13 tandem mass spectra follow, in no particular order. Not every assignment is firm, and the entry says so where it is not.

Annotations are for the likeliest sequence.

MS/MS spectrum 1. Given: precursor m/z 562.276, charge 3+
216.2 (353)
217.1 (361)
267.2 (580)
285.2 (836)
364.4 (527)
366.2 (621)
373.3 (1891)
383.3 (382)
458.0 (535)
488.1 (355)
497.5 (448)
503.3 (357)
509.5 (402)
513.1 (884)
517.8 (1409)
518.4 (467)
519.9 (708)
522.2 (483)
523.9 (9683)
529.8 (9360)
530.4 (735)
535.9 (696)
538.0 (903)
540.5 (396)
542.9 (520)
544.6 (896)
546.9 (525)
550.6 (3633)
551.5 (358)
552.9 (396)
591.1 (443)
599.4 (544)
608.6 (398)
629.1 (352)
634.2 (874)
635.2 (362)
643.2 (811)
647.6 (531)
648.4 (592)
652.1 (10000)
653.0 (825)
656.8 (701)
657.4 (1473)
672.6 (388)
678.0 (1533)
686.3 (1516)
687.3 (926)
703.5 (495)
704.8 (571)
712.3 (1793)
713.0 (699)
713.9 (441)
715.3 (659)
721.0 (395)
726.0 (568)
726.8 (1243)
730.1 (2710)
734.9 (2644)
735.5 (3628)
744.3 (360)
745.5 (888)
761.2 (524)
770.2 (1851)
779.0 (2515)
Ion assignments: [(373.3, "y3"), (745.5, "y6"), (509.5, "y9^2+"), (652.1, "y12^2+"), (735.5, "y13^2+"), (779.0, "y14^2+"), (216.2, "b2"), (686.3, "y13-H3PO4^2+"), (730.1, "y14-H3PO4^2+"), (285.2, "b3-H3PO4"), (550.6, "b11-H3PO4^2+"), (721.0, "b14-H3PO4^2+"), (770.2, "b14^2+ or y14-H2O^2+"), (529.8, "prec-H3PO4^3+")]
Candidate: KSS[+79.9663]PSTSGKQEDILK
Confidence: probable
Order not shown by the fragments: P4-T6, S7-K9, Q10-D12, I13-K15

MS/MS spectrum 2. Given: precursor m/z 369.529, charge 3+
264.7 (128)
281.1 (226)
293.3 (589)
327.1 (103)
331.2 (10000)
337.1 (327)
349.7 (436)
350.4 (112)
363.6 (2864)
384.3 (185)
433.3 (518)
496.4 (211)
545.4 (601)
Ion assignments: [(293.3, "y6^2+"), (349.7, "y7^2+"), (433.3, "y8^2+"), (281.1, "b5-H2O^2+"), (363.6, "prec-H2O^3+")]
Candidate: QLS[+79.9663]LGGAKPR
Confidence: probable
Order not shown by the fragments: Q1-L2, G5-R10

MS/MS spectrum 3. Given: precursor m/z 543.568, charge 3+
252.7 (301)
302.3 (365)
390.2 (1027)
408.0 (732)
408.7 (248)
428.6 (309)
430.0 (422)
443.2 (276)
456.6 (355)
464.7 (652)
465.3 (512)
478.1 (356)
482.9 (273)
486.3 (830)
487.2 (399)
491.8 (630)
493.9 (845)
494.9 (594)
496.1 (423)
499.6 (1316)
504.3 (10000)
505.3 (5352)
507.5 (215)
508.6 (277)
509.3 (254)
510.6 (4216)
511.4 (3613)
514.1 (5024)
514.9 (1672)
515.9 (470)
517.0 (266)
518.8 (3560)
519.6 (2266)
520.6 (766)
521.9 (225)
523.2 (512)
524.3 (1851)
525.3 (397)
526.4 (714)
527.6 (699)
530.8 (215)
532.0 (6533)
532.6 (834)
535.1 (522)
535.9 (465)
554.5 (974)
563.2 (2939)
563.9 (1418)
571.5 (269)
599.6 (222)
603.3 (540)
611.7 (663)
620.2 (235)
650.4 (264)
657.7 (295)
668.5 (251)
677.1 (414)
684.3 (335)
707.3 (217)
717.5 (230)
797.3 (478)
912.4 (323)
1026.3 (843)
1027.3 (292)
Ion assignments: [(390.2, "y3"), (504.3, "y4"), (603.3, "y5"), (717.5, "y6"), (797.3, "b7"), (912.4, "b8"), (1026.3, "b9"), (563.2, "b10^2+"), (486.3, "y4-H2O"), (464.7, "b9-H3PO4^2+"), (554.5, "b10-H2O^2+"), (571.5, "b11-H3PO4^2+"), (514.1, "b9^2+ or b10-H3PO4^2+"), (510.6, "prec-H3PO4^3+"), (1027.3, "b9 isotope")]
Candidate: KS[+79.9663]LSDGEDNVNNTR
Confidence: uncertain
Other candidates: KSLS[+79.9663]DGEDNVNNTR (uncertain)
The peaks do not settle the modification site.

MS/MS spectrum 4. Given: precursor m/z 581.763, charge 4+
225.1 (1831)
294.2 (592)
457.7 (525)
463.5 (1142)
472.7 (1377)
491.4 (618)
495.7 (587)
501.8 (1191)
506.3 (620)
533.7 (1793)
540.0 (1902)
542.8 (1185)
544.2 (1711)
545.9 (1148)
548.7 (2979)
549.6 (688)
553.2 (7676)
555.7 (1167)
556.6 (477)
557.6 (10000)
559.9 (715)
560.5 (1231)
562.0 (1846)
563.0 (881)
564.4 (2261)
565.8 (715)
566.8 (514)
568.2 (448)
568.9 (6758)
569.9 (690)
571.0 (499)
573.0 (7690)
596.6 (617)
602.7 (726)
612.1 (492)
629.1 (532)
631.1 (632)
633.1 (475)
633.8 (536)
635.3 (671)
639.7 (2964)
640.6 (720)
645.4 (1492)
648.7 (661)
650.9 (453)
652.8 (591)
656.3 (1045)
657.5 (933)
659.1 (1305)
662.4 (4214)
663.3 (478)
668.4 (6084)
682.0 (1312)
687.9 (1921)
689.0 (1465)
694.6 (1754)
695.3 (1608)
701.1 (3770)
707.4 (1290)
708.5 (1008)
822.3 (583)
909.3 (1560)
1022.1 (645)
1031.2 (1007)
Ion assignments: [(491.4, "y5"), (707.4, "y7"), (822.3, "y8"), (909.3, "y9"), (568.9, "y16^3+"), (701.1, "y19^3+"), (225.1, "b2"), (472.7, "b12^3+"), (501.8, "b13^3+"), (540.0, "b14^3+"), (668.4, "y19-H3PO4^3+"), (294.2, "b3-H3PO4"), (1031.2, "b19-H2O^2+"), (545.9, "b15-H3PO4^3+ or b9-H2O^2+"), (557.6, "prec-H3PO4^4+")]
Candidate: SHS[+79.9663]QTFSRPLGHSDDTSASVK
Confidence: uncertain
Other candidates: S[+79.9663]HSQTFSRPLGHSDDTSASVK (outside chance); SHSQTFS[+79.9663]RPLGHSDDTSASVK (outside chance); SHSQT[+79.9663]FSRPLGHSDDTSASVK (outside chance)
The peaks do not settle the modification site.

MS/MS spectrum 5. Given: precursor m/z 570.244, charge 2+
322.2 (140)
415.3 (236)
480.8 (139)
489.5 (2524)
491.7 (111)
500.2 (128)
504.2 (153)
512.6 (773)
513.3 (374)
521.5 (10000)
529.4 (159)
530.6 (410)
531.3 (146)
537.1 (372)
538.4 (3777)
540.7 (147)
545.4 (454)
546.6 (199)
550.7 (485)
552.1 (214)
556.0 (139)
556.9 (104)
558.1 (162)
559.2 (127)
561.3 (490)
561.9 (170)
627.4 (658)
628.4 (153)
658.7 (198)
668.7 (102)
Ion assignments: [(627.4, "y5"), (513.3, "b3"), (415.3, "b3-H3PO4"), (521.5, "prec-H3PO4^2+"), (561.3, "prec-H2O^2+"), (628.4, "y5 isotope")]
Candidate: [+42.0106]-M[+15.9949]RS[+79.9663]PHAFR
Confidence: probable
Source protein: CASP-like protein 4C1 (At3g55390, Q9M2U0)
Order not shown by the fragments: M1-S3, P4-R8

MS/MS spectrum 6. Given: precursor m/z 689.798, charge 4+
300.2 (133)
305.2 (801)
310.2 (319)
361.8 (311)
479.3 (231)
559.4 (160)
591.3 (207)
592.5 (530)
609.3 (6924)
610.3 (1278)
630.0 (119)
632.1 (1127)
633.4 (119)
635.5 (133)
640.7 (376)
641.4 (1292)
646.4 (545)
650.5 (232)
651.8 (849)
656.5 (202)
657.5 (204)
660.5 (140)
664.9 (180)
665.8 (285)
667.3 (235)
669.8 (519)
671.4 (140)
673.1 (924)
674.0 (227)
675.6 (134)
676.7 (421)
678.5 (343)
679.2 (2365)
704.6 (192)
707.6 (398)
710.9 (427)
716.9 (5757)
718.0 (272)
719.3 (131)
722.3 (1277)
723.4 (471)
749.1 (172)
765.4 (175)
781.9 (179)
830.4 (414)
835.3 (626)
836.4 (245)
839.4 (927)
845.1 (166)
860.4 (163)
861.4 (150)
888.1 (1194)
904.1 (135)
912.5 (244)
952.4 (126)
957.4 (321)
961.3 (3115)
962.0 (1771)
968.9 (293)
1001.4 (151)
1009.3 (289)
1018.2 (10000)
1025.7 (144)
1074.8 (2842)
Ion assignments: [(310.2, "y2"), (609.3, "y5"), (305.2, "y5^2+"), (722.3, "y6"), (361.8, "y6^2+"), (835.3, "y7"), (839.4, "b14^2+"), (888.1, "b15^2+"), (961.3, "b16^2+"), (641.4, "b16^3+"), (1018.2, "b17^2+"), (679.2, "b17^3+"), (1074.8, "b18^2+"), (716.9, "b18^3+"), (591.3, "y5-H2O"), (912.5, "b16-H3PO4^2+"), (968.9, "b17-H3PO4^2+"), (610.3, "y5 isotope"), (723.4, "y6 isotope"), (836.4, "y7 isotope")]
Candidate: SS[+79.9663]DNDSNRYKDEADPFLIPSDYK
Confidence: outside chance
Other candidates: S[+79.9663]SDNDSNRYKDEADPFLIPSDYK (outside chance); SSDNDS[+79.9663]NRYKDEADPFLIPSDYK (outside chance); SSDNDSNRY[+79.9663]KDEADPFLIPSDYK (outside chance)
The peaks do not settle the modification site.
Source protein: (thale cress) hypothetical protein (At3g04470, A0A384KM82)

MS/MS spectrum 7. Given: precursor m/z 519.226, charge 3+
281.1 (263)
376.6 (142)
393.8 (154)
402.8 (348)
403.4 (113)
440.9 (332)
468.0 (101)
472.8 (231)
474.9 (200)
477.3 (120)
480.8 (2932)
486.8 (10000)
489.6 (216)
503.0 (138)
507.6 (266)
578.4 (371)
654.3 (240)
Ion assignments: [(578.4, "y5"), (402.8, "y7^2+"), (489.6, "b8^2+"), (654.3, "b6-H3PO4"), (440.9, "b8-H3PO4^2+"), (480.8, "b8-H2O^2+"), (486.8, "prec-H3PO4^3+")]
Candidate: LGREES[+79.9663]PETESNK
Confidence: probable
Order not shown by the fragments: L1-S6, P7-E8, T9-K13

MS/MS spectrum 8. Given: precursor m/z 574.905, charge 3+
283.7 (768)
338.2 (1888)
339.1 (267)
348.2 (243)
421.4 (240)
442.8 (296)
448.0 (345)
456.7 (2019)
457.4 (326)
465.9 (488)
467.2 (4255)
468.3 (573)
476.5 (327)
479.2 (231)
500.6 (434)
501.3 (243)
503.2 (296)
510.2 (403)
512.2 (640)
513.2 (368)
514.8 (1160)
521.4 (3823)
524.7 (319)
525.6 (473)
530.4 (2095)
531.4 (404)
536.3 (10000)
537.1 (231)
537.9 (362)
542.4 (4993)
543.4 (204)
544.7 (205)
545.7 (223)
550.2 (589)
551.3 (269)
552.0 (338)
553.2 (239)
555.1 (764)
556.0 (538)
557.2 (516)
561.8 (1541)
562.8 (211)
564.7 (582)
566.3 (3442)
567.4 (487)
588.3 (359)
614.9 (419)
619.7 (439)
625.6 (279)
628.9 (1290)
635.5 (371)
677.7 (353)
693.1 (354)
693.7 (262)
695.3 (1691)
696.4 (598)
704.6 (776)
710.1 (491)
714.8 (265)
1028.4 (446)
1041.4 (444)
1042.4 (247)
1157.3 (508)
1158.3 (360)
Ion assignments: [(338.2, "y2"), (467.2, "y3"), (566.3, "y4"), (695.3, "y5"), (524.7, "y8^2+"), (501.3, "b4"), (588.3, "b5"), (479.2, "b8^2+"), (1028.4, "b9"), (514.8, "b9^2+"), (628.9, "b11^2+"), (465.9, "b9-H3PO4^2+"), (530.4, "b10-H3PO4^2+"), (542.4, "prec-H3PO4^3+"), (468.3, "y3 isotope"), (567.4, "y4 isotope"), (696.4, "y5 isotope")]
Candidate: SYHISSS[+79.9663]DAEVEYR
Confidence: favoured
Other candidates: SYHISS[+79.9663]SDAEVEYR (outside chance); SYHIS[+79.9663]SSDAEVEYR (outside chance)
The peaks do not settle the modification site.
Source protein: Uncharacterized protein At1g76660 (At1g76660, Q9SRE5)

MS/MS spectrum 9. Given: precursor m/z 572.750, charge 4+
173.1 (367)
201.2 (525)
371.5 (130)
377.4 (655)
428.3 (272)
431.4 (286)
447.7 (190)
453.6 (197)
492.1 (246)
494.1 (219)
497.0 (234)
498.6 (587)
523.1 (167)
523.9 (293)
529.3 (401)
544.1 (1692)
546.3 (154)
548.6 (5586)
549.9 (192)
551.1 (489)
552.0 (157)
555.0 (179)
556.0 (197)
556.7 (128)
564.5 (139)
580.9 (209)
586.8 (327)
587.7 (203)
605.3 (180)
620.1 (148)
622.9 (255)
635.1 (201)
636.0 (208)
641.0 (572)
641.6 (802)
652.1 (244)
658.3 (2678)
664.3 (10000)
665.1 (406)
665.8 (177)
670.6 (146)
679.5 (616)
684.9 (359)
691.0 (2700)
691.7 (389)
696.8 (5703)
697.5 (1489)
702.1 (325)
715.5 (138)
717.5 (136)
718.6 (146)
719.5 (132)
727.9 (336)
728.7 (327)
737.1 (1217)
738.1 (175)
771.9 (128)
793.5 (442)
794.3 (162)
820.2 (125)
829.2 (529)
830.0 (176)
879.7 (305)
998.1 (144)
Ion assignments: [(431.4, "y3"), (428.3, "y7^2+"), (622.9, "y10^2+"), (679.5, "y11^2+"), (793.5, "y13^2+"), (879.7, "y15^2+"), (696.8, "y17^3+"), (201.2, "b2"), (664.3, "y17-H3PO4^3+"), (173.1, "a2"), (691.0, "y17-H2O^3+ or y17-NH3^3+"), (737.1, "y12^2+ or b13-H3PO4^2+"), (548.6, "prec-H3PO4^4+")]
Candidate: SLS[+79.9663]YTAIDLDHHHGDDHFK
Confidence: favoured
Other candidates: S[+79.9663]LSYTAIDLDHHHGDDHFK (outside chance); SLSY[+79.9663]TAIDLDHHHGDDHFK (outside chance); SLSYT[+79.9663]AIDLDHHHGDDHFK (outside chance)
The peaks do not settle the modification site.

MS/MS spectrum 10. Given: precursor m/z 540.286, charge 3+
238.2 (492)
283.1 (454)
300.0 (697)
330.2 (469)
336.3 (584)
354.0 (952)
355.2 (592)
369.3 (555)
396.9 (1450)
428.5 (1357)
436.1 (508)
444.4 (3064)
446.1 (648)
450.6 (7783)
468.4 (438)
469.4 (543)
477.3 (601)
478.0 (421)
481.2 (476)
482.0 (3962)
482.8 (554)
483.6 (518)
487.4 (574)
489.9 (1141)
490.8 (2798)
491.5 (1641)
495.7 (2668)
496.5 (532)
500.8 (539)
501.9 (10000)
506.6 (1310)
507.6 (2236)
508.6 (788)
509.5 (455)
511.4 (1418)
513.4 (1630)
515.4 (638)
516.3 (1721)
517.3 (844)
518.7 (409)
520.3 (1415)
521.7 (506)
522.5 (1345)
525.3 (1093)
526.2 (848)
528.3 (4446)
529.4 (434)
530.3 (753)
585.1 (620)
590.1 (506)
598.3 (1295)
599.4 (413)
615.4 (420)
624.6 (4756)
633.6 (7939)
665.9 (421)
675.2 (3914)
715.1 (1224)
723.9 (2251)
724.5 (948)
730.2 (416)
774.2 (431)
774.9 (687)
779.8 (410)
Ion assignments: [(598.3, "y5"), (428.5, "y7^2+"), (633.6, "y11^2+"), (723.9, "y12^2+"), (354.0, "b3"), (511.4, "b9^2+"), (675.2, "y12-H3PO4^2+"), (599.4, "y5 isotope")]
Candidate: ATT[+79.9663]PTPDKEPLLKK
Confidence: probable
Other candidates: ATTPT[+79.9663]PDKEPLLKK (outside chance)
The peaks do not settle the modification site.
Order not shown by the fragments: A1-T2, P4-D7, K8-E9, P10-K14

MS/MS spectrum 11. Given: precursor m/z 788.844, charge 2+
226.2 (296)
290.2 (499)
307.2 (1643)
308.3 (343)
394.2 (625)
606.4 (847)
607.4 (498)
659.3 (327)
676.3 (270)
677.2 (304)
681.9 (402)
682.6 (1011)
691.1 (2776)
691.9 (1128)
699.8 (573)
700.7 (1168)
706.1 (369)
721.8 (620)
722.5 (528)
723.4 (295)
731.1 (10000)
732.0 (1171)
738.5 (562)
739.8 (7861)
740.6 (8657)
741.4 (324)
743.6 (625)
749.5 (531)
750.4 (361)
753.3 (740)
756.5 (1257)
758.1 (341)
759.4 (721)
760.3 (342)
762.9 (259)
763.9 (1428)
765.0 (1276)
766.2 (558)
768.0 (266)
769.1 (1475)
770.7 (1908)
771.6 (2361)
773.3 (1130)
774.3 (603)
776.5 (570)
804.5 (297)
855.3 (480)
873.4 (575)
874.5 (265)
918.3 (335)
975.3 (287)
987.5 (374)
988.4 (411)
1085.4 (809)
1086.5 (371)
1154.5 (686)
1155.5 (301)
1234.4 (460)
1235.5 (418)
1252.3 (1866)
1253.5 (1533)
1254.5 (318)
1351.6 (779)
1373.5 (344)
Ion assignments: no assignments
Candidate: no reliable match

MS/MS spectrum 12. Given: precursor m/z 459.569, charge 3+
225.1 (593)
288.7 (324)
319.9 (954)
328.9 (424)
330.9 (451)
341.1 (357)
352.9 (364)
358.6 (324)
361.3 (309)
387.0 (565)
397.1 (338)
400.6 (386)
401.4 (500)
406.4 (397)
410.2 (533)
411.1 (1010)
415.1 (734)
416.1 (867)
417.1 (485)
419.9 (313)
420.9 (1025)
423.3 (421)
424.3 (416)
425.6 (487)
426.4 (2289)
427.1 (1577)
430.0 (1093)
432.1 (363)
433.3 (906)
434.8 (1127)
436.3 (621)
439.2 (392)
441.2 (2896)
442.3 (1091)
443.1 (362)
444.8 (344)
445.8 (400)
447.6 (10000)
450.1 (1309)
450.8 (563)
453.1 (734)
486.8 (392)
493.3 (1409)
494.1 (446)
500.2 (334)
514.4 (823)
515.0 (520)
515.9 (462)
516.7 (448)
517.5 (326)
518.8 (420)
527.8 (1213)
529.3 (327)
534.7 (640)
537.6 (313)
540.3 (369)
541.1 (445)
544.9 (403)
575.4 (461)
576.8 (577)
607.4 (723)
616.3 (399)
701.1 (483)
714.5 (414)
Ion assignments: [(319.9, "y6^2+"), (427.1, "prec-H3PO4^3+")]
Candidate: RNSIST[+79.9663]PSLPPK
Confidence: favoured

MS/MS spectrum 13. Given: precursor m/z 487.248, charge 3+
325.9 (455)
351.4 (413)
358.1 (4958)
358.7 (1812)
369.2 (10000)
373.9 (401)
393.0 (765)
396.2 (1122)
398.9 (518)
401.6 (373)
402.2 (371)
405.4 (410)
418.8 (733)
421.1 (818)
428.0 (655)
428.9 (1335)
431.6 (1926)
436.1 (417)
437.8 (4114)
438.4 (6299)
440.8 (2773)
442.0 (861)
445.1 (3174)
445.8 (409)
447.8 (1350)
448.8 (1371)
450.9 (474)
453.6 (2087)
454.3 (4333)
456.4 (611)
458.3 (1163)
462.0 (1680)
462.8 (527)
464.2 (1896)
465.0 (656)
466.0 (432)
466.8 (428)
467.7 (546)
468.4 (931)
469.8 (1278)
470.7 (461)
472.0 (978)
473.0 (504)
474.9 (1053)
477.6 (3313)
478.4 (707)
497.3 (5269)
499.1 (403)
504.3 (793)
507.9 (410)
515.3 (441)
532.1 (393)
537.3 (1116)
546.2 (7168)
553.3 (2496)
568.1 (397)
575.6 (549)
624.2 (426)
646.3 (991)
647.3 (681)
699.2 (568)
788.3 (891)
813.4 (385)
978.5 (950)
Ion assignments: [(369.2, "y3"), (553.3, "y5"), (398.9, "y8^2+"), (431.6, "y13^3+"), (393.0, "b3"), (418.8, "b8^2+"), (454.3, "b9^2+"), (978.5, "b10"), (464.2, "y4-H2O"), (646.3, "b6-H2O"), (405.4, "b9-H3PO4^2+"), (440.8, "b10-H3PO4^2+"), (497.3, "b11-H3PO4^2+"), (537.3, "b11-H2O^2+"), (546.2, "b11^2+ or b12-H3PO4^2+"), (465.0, "y4-H2O isotope")]
Candidate: S[+79.9663]PKPSSATAALPPR
Confidence: probable
Source protein: Cyclin-dependent kinase-like protein (At1g12330, Q9LNB2)
Order not shown by the fragments: P2-K3, P4-S6, A7-T8, P12-R14

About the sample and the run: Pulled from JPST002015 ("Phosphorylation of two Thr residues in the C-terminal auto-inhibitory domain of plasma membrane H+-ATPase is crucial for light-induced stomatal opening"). The sample originates from Arabidopsis thaliana. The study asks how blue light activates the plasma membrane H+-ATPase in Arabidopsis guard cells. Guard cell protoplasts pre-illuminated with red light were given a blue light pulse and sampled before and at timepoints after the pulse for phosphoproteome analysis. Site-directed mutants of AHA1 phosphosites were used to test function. The protease here was trypsin. Tandem mass spectra were obtained on LTQ Orbitrap. Fragments were measured at unit resolution, so match them within 0.5 m/z.